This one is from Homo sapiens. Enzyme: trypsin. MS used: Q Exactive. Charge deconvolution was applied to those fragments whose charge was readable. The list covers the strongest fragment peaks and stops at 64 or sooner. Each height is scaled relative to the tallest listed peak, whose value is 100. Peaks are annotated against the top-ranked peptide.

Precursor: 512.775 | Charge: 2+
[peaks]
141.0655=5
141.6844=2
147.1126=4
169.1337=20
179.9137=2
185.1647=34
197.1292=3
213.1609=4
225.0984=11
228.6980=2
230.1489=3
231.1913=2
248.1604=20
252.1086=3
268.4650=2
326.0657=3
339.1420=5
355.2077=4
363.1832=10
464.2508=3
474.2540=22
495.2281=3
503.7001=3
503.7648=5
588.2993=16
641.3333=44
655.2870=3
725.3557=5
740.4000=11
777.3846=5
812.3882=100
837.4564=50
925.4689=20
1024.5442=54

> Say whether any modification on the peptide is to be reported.
No, nothing to report.

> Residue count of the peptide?
Number of residues: 9.

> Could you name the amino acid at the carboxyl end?
Lysine, i.e. K.

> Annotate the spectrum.
| m/z | ion |
|---|---|
| 147.1126 | y1 |
| 248.1604 | y2 |
| 474.2540 | y4 |
| 588.2993 | y5 |
| 725.3557 | y6 |
| 363.1832 | y6²⁺ |
| 812.3882 | y7 |
| 925.4689 | y8 |
| 213.1609 | b2 |
| 777.3846 | b7 |
| 230.1489 | y2-H2O |
| 185.1647 | a2 |
| 503.7648 | parent-H2O²⁺ |
| 1024.5442 | parent |
| 225.0984 | internal SH |
| 252.1086 | internal HN |
| 339.1420 | internal SHN |

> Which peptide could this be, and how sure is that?
1. VISHNPETK (confident)

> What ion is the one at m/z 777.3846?
m/z 777.3846: b7, the first 7 residues (VISHNPE), charge 1+.

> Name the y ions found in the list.
y1, y2, y4, y5, y6, y7 and y8.

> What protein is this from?
Large ribosomal subunit protein uL2 (RPL8, P62917), residues 136 to 144.

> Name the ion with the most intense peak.
m/z: 812.3882 | Ion: y7 | Description: the last 7 residues (SHNPETK), charge 1+